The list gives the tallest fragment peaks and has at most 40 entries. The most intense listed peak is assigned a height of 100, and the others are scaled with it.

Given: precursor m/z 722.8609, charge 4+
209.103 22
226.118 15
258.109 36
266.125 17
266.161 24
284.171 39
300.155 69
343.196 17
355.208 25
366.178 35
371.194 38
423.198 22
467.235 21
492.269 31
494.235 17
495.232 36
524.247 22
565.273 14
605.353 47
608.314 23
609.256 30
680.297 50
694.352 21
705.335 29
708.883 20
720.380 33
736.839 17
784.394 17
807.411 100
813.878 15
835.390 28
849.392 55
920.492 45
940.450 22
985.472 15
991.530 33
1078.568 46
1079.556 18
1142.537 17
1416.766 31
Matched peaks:
m/z 284.171: y2
m/z 355.208: y3
m/z 492.269: y4
m/z 605.353: y5
m/z 720.380: y6
m/z 807.411: y7
m/z 920.492: y8
m/z 991.530: y9
m/z 1078.568: y10
m/z 1416.766: y14
m/z 708.883: y14++
m/z 300.155: b3
m/z 371.194: b4
m/z 680.297: b14++
m/z 736.839: b15++
m/z 813.878: b17++
m/z 849.392: b18++
m/z 1142.537: b24++
m/z 266.161: y2-H2O
m/z 940.450: b20-H2O++
m/z 343.196: a4
m/z 209.103: internal HA
m/z 226.118: internal PGA
m/z 258.109: internal ADA
m/z 266.125: internal AGH
m/z 366.178: internal DLH
Best candidate: IADALASAAGHLDDLPGALSALSDLHAHK with a calcium ion in place of two protons (+37.947 Da); the site is not settled
Chance of being right: 90%

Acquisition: Protein digestion was performed with trypsin. Instrument of acquisition: Q Exactive Plus.